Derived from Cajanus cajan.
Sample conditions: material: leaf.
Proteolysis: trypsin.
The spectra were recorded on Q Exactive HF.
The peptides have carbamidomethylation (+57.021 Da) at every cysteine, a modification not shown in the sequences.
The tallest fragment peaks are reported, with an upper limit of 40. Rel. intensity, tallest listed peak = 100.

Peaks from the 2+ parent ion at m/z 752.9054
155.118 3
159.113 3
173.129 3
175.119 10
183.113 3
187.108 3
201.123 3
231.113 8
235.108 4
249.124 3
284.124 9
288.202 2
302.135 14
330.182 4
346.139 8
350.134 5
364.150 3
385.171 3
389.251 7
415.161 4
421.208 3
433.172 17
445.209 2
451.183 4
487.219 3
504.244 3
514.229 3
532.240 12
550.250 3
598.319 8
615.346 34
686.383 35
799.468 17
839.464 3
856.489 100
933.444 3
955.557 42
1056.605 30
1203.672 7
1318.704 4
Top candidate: VSDFTVGLAPETLR
Conf.: 0.99
Modifications: none
Elemental formula: C67H109N17O22
Protein: Riboflavin synthase (KK1_033962, A0A151RPS1)
Measured neutral mass: 1503.796 Da
Fragment ions:
159.113,a2
173.129,int TV-CO
175.119,y1
183.113,int TV-H2O
187.108,b2
201.123,int TV
231.113,int FT-H2O
249.124,int FT
284.124,b3-H2O
288.202,y2
302.135,b3
346.139,int DFT-H2O
350.134,int SDF
364.150,int DFT
389.251,y3
451.183,int SDFT
532.240,b5-H2O
550.250,b5
598.319,y5-NH3
615.346,y5
686.383,y6
799.468,y7
839.464,y8-NH3
856.489,y8
955.557,y9
1056.605,y10
1203.672,y11
1318.704,y12